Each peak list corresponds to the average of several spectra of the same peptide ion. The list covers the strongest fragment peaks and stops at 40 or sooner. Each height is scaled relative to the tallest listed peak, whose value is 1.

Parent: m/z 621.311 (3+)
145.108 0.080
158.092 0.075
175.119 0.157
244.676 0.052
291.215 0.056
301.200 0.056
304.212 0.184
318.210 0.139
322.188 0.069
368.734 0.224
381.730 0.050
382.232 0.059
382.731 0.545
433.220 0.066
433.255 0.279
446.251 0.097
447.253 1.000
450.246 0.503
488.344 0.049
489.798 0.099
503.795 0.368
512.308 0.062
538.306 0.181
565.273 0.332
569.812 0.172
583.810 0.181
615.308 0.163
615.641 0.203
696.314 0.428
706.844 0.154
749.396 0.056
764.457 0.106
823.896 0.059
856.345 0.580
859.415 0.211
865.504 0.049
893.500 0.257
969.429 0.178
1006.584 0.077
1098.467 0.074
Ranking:
#1 (itraq4)-AK(itraq4)FEELC(cam)MDQFR | confident, 99%
Modifications: an iTRAQ 4-plex tag on the N-terminus, an iTRAQ 4-plex tag on K2 and carbamidomethylation on C7 | Elemental formula: C76[13C]6H128N20[15N]2O23S2 | Intensity explained: 77%
Fragment ions:
| m/z | ion |
|---|---|
| 145.108 | intact tag |
| 158.092 | y1-17 |
| 175.119 | y1 |
| 244.676 | b2^2 |
| 318.210 | b3^2 |
| 322.188 | y2 |
| 382.731 | b4^2 |
| 433.220 | y3-17 |
| 447.253 | b5^2 |
| 450.246 | y3 |
| 488.344 | b2 |
| 503.795 | b6^2 |
| 565.273 | y4 |
| 583.810 | b7^2 |
| 615.308 | precursor-18^3 |
| 615.641 | precursor-17^3 |
| 696.314 | y5 |
| 706.844 | b9^2 |
| 764.457 | b4 |
| 823.896 | y11^2 |
| 856.345 | y6 |
| 865.504 | a5 |
| 893.500 | b5 |
| 969.429 | y7 |
| 1006.584 | b6 |
| 1098.467 | y8 |

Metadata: Sample from Plasmodium falciparum. These are HCD spectra.